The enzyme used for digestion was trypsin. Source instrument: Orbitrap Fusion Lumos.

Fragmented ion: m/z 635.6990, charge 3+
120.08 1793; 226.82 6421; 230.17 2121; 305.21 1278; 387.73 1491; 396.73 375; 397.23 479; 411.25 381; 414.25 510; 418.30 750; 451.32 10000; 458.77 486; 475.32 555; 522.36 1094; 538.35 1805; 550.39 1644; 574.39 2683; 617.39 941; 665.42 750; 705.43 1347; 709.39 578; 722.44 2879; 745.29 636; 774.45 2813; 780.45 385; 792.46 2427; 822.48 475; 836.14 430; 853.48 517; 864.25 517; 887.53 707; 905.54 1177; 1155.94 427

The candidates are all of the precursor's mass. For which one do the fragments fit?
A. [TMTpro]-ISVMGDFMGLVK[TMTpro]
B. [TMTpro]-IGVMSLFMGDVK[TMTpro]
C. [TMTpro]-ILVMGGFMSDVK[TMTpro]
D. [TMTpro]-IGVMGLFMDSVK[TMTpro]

B. Counting the matched b and y ions gives 4 for A, 11 for B, 4 for C and 6 for D.

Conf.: 99%
Identified fragments: 120.08 (immonium F) | 305.21 (tag ion) | 418.30 (b1) | 451.32 (y1) | 475.32 (b2) | 550.39 (y2) | 574.39 (b3) | 665.42 (y3) | 705.43 (b4) | 722.44 (y4) | 774.45 (b5-H2O) | 792.46 (b5) | 853.48 (y5) | 887.53 (b6-H2O) | 905.54 (b6)